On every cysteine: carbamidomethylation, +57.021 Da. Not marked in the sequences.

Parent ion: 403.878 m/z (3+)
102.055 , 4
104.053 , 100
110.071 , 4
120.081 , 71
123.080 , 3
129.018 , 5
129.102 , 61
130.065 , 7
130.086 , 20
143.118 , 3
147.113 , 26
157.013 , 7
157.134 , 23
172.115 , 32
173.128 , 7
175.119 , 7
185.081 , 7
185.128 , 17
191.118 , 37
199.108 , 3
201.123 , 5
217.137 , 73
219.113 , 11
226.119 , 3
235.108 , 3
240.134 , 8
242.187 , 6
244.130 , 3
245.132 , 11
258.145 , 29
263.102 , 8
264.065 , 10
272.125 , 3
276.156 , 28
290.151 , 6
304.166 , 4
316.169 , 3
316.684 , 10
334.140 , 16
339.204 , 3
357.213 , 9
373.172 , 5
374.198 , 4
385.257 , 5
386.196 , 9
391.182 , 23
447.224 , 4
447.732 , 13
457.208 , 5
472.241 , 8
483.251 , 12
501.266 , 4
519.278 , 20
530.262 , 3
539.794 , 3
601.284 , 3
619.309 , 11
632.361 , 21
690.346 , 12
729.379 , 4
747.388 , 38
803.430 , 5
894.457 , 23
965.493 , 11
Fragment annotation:
y1 +K: 147.113
y2 +E: 276.156
y3 +D: 391.182
y4 +K: 519.278
y5 +L: 632.361
y5++: 316.684
y6 +D: 747.388
y6++: 374.198
y7 +F: 894.457
y7++: 447.732
y8 +A: 965.493
y8++: 483.251
y9++ +L: 539.794
b2 +ML: 245.132
b3 +A: 316.169
y1-H2O: 129.102
y1-NH3: 130.086
y2-H2O: 258.145
y3-H2O: 373.172
y4-H2O: 501.266
y6-H2O: 729.379
a2: 217.137
LA-CO internal: 157.134
LA internal: 185.128
AF-CO internal: 191.118
AF internal: 219.113
FD-CO internal: 235.108
LK internal: 242.187
KD internal: 244.130
FD internal: 263.102
AFD internal: 334.140
DLK internal: 357.213
LAFD internal: 447.224
DLKD internal: 472.241
imm(E): 102.055
imm(M): 104.053
imm(F): 120.081
Best hit: MLAFDLKDEK
Estimated probability: 99%
Molecular formula: C54H88N12O17S | Precursor neutral mass: 1208.612 Da | Specificity: one end was not made by the enzyme | Residues the ladder does not order: none

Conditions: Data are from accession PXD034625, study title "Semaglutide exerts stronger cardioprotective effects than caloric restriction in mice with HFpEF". Biological source: Mus musculus. Sample conditions: material: blood plasma. The digesting enzyme was trypsin. The method of fragmentation was HCD.